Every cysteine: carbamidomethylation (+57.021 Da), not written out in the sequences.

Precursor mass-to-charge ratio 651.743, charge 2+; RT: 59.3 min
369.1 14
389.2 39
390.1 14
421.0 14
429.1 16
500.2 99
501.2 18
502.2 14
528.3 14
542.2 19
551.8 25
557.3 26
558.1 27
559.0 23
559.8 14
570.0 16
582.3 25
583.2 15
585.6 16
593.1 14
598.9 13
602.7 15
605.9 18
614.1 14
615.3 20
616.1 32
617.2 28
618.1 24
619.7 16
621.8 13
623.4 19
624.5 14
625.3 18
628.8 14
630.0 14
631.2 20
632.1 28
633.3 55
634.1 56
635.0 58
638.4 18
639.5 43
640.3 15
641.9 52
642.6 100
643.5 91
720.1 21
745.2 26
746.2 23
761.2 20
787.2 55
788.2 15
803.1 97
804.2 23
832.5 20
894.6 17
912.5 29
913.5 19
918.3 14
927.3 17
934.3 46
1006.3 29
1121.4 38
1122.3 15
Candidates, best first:
#1 EAPAMGGMGGM[Oxidation]DY - 55%
#2 EAPAMGGM[Oxidation]GGMDY - 40%
Localization is not certain.
Precursor neutral mass: 1301.471 Da
Assigned peaks, taking the likeliest candidate:
642.6,prec-H2O^2
500.2,b5
803.1,y8
934.3,y9
1121.4,b12
1006.3,b11
558.1,y5
557.3,b6
745.2,b8
804.2,y8 M+1
746.2,y7
501.2,y4
1122.3,b12 M+1
369.1,b4

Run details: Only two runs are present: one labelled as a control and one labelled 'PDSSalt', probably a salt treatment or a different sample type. Enzyme: trypsin. Fragmentation | CID. Expect fragment mass errors of up to 0.5 m/z.